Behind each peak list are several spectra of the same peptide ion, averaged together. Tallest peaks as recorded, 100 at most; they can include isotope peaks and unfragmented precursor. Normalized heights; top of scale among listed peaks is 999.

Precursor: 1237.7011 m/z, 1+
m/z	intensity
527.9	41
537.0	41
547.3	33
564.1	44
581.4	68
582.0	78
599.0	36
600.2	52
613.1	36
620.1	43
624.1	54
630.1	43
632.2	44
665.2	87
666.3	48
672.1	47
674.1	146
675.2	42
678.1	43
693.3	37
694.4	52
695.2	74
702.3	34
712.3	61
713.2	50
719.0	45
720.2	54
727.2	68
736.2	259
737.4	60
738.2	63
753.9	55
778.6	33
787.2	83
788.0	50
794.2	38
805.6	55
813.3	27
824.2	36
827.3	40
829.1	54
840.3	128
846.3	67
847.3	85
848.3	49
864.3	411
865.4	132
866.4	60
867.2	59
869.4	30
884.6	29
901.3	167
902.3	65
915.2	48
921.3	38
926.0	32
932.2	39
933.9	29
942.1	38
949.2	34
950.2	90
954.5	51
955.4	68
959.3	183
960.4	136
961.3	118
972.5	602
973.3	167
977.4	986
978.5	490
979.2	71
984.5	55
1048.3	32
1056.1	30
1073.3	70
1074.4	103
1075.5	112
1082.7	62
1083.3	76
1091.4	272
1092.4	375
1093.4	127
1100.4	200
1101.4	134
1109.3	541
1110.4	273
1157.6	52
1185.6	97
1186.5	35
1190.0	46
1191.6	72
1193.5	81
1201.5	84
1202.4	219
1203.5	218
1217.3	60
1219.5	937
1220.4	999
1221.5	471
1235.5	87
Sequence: HKANLTAQINK
Posterior probability: 0.99
Molecular formula: C53H92N18O16; Backbone bonds with an ion: 9 of 10; Order not fixed by the main ion series: L5-T6
Assignments:
ion	m/z
b9	977.4
precursor-H2O	1219.5
y9	972.5
b9 M+1	978.5
b8	864.3
b10	1091.4
b7	736.2
y10	1100.4
b9-H2O	959.3
y8	901.3
b9-H2O M+1	960.4
y10 M+1	1101.4
b8 M+1	865.4
b6	665.2
y7	787.2
y8 M+1	902.3
b6 M+1	666.3

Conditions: The biological source of the sample is Escherichia coli. The peptide ions were fragmented by CID. Fragment masses are of low resolution, good to about 0.5 m/z.